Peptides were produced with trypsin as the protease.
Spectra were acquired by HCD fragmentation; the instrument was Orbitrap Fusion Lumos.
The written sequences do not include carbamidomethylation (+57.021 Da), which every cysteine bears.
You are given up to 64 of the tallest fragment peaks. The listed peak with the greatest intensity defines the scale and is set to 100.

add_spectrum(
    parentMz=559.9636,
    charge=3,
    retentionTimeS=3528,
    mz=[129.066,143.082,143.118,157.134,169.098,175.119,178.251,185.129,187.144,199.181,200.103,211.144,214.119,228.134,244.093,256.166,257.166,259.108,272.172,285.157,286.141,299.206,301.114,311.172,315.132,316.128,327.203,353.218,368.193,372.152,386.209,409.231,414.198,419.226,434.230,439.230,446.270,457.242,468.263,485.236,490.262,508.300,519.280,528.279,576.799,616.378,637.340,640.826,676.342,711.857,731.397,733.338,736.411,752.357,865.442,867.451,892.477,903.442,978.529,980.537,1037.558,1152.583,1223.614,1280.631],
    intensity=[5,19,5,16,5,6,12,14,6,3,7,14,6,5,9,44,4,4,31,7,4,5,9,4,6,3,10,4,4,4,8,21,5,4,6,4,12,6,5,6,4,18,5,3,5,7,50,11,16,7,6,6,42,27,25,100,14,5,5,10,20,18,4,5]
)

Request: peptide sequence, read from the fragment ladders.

The precursor, m/z 559.9636 with charge state 3+, has neutral mass 1676.869 Da.

Take water plus a proton (19.018) as the start and read the y series from the C-terminus:
y1 175.119: +156.101 = R
y2 272.172: +97.053 = P
y3 409.231: +137.059 = H
y4 508.300: +99.069 = V
y5 637.340: +129.040 = E
y6 736.411: +99.071 = V
y7 867.451: +131.040 = M
y8 980.537: +113.086 = L/I
y9 1037.558: +57.021 = G
y10 1152.583: +115.025 = D
y11 1223.614: +71.031 = A
y12 1280.631: +57.017 = G
From: last y ion; to: whole peptide (MH+); difference: 397.25 = an unresolved gap

Reading from the N-terminal end, the b series starts at a proton (1.007):
b2 143.082: +142.075 = tentatively A + A
b3 256.166: +113.084 = L/I
b4 327.203: +71.037 = A

The complement of y 1280.631 lies 71.05 from b 327.203: A

So far the sequence reads [142.075 Da]LAAGADGLMVEVHPR, with masses in place of the unread parts. L = Leu or Ile.

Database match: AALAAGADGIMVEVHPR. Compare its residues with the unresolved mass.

AA accounts for the 142.075 gap (calc. 142.074).
Peptide mass: 1676.867 Da (calculated).

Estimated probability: 0.99
Assigned peaks: 129.07: internal AG, 143.08: b2, 157.13: internal AL-CO, 175.12: y1, 185.13: internal AL, 200.10: internal AAG, 244.09: internal GAD, 256.17: b3, 272.17: y2, 286.14: internal DGI, 299.21: a4, 301.11: internal GADG, 315.13: internal AGAD, 327.20: b4, 409.23: y3, 434.23: y7²⁺, 508.30: y4, 519.28: y9²⁺, 576.80: y10²⁺, 637.34: y5, 640.83: y12²⁺, 676.34: y13²⁺, 711.86: y14²⁺, 736.41: y6, 867.45: y7, 980.54: y8, 1037.56: y9, 1152.58: y10, 1223.61: y11, 1280.63: y12